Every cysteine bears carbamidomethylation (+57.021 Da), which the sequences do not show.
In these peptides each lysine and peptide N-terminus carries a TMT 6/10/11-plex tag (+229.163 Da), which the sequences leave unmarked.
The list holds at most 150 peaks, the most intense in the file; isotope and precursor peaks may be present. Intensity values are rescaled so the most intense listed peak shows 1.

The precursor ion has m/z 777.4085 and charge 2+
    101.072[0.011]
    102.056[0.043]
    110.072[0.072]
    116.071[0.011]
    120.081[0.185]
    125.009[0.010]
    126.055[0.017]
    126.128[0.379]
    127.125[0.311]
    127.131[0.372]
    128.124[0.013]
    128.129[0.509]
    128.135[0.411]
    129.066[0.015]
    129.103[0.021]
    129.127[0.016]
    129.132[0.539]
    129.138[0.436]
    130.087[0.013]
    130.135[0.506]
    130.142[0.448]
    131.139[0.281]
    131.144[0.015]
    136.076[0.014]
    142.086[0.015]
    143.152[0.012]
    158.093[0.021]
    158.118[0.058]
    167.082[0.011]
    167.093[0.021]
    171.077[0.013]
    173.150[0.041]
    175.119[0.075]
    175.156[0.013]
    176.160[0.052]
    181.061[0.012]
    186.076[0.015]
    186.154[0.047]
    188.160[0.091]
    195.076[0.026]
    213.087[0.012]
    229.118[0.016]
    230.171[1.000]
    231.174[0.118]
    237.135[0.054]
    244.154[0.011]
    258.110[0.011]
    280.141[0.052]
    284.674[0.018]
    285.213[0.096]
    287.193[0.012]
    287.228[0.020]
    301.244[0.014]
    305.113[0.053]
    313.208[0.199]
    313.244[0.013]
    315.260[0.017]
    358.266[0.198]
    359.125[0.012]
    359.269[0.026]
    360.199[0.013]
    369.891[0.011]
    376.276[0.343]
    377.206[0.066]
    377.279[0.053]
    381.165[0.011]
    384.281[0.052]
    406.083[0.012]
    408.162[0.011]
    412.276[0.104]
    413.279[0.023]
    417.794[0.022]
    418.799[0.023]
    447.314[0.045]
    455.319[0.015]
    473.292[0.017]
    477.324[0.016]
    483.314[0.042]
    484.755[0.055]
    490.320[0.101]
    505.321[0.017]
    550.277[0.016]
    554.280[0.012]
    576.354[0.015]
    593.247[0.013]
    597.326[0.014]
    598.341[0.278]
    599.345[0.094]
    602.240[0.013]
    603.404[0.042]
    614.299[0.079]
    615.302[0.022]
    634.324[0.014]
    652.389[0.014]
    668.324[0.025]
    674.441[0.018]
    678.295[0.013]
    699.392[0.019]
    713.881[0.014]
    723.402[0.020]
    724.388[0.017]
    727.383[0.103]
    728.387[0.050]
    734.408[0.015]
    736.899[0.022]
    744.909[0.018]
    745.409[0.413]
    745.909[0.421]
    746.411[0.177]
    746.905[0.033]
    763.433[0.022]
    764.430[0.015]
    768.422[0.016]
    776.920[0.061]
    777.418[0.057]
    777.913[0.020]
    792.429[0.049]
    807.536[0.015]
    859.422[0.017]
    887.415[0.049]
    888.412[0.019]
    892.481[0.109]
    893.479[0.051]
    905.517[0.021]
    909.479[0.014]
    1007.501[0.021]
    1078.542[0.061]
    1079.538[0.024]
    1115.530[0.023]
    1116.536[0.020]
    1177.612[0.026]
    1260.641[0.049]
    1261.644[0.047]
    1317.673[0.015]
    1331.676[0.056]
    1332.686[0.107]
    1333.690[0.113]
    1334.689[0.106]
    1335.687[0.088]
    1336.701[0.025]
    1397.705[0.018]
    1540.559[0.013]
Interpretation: M(+15.99)VADECLNK, probability 90%
Modified residues: oxidation on M1
Molecular formula: C59[13C]8H114N14[15N]2O21S2
Calculated mass: 1552.7995 Da
Bonds covered: 8 of 8
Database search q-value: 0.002
Protein match: Huntingtin (Htt, P42859)
Organism: Mus musculus
Observed mass: 1552.802 Da
Stretches of unproven order: none
Explained peaks:
102.056 → immonium E
126.128 → reporter ion
127.125 → reporter ion
127.131 → reporter ion
128.124 → reporter ion
128.129 → reporter ion
128.135 → reporter ion
129.127 → reporter ion
129.132 → reporter ion
129.138 → reporter ion
130.135 → reporter ion
130.142 → reporter ion
131.139 → reporter ion
131.144 → reporter ion
230.171 → tag ion
231.174 → tag ion isotope
358.266 → y1-H2O
359.269 → y1-H2O isotope
376.276 → y1
377.206 → b1
377.279 → y1 isotope
412.276 → b2-CH4SO
413.279 → b2-CH4SO isotope
473.292 → y2-NH3
483.314 → b3-CH4SO
490.320 → y2
598.341 → b4-CH4SO
599.345 → b4-CH4SO isotope
603.404 → y3
727.383 → b5-CH4SO
728.387 → b5-CH4SO isotope
745.409 → precursor-CH4SO++
745.909 → precursor-CH4SO++ isotope
746.411 → precursor-CH4SO++ 2nd isotope
763.433 → y4
764.430 → y4 isotope
887.415 → b6-CH4SO
888.412 → b6-CH4SO isotope
892.481 → y5
893.479 → y5 isotope
1007.501 → y6
1078.542 → y7
1079.538 → y7 isotope
1177.612 → y8

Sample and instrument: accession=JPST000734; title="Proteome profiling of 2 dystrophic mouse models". Sample source (organism): Mus musculus. Conditions of this sample: strain: C57BL/6 background; material: tibialis anterior muscle; health: mixed: healthy and Duchenne muscular dystrophy models; time: 16 weeks of age; multiplexed genotypes: wild type, mdx, mdx52 (3 mice each); fraction: IEF fraction 40. Peptides were generated by digestion with trypsin. MS instrument: Q Exactive | fragmentation: HCD.